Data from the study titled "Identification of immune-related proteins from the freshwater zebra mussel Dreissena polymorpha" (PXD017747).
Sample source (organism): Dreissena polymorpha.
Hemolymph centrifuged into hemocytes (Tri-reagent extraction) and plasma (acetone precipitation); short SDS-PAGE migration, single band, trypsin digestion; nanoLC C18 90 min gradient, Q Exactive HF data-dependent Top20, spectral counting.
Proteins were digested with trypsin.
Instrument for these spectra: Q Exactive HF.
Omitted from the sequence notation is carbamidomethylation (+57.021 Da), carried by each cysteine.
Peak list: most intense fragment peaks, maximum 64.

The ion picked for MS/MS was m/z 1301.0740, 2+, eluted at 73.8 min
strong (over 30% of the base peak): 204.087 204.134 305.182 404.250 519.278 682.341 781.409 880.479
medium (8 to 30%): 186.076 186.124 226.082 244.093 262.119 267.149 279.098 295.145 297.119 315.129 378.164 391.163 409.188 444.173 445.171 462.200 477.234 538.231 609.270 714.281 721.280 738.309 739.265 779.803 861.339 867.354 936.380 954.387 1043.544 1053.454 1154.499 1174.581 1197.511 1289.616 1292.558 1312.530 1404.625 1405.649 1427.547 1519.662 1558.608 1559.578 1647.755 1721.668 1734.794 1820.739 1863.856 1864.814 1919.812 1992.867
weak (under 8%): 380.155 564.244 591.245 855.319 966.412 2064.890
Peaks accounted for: 204.134 -> y2; 305.182 -> y3; 404.250 -> y4; 519.278 -> y5; 682.341 -> y6; 781.409 -> y7; 880.479 -> y8; 1043.544 -> y9; 1174.581 -> y10; 1289.616 -> y11; 1404.625 -> y12; 1519.662 -> y13; 1647.755 -> y14; 1734.794 -> y15; 1863.856 -> y16; 1992.867 -> y17; 295.145 -> b2; 409.188 -> b3; 538.231 -> b4; 609.270 -> b5; 738.309 -> b6; 867.354 -> b7; 954.387 -> b8; 1197.511 -> b10; 1312.530 -> b11; 1427.547 -> b12; 714.281 -> b12^2; 1558.608 -> b13; 779.803 -> b13^2; 1721.668 -> b14; 861.339 -> b14^2; 1820.739 -> b15; 1919.812 -> b16; 186.124 -> y2-H2O; 721.280 -> b6-NH3; 936.380 -> b8-H2O; 267.149 -> a2; 1292.558 -> precursor-NH3^2; 226.082 -> int. NE-H2O; 244.093 -> int. NE; 262.119 -> int. FN; 279.098 -> int. YD; 297.119 -> int. NEA-H2O; 315.129 -> int. NEA; 378.164 -> int. VYD; 391.163 -> int. FNE; 444.173 -> int. NEAE; 462.200 -> int. FNEA; 477.234 -> int. VVYD
Top hit: FFNEAEESKDDDMYVVYDVTGK [99%]
Elemental formula: C115H165N25O42S
Monoisotopic mass: 2600.1265 Da
Error: +2.7 ppm
Share of listed intensity explained: 83%
Taxon: Dreissena polymorpha
Measured neutral mass: 2600.133 Da
Order not fixed by the main ion series: G21-K22